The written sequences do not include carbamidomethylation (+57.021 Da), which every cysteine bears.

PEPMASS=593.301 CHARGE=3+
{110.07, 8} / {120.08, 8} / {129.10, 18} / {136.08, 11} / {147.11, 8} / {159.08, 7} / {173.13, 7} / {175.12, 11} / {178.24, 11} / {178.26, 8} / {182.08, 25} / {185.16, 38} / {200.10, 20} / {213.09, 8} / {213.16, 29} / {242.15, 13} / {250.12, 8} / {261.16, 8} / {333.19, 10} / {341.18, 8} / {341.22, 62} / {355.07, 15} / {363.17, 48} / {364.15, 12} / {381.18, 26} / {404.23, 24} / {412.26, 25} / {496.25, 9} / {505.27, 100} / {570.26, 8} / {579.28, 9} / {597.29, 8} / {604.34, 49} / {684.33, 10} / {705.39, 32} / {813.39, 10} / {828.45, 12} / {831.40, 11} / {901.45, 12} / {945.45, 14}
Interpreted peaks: 175.12 -> y_1, 333.19 -> y_3, 404.23 -> y_4, 505.27 -> y_5, 604.34 -> y_6, 705.39 -> y_7, 159.08 -> b_2, 496.25 -> b_5, 684.33 -> b_7, 831.40 -> b_8, 945.45 -> b_9, 341.18 -> b_4-H2O, 813.39 -> b_8-H2O, 110.07 -> immonium H, 120.08 -> immonium F
Proposed peptide: TGSLHTSFNQTVTATGR (99%)
Formula: C74H120N24O27 | Matched intensity: 41% | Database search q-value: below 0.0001 | Stretches of unproven order: T1-G2, S3-H5, T6-S7, T15-G16

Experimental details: The sample material stems from Moorella thermoacetica ATCC 39073. Cleavage enzyme: trypsin. How were the spectra acquired? On Orbitrap Fusion Lumos, using HCD.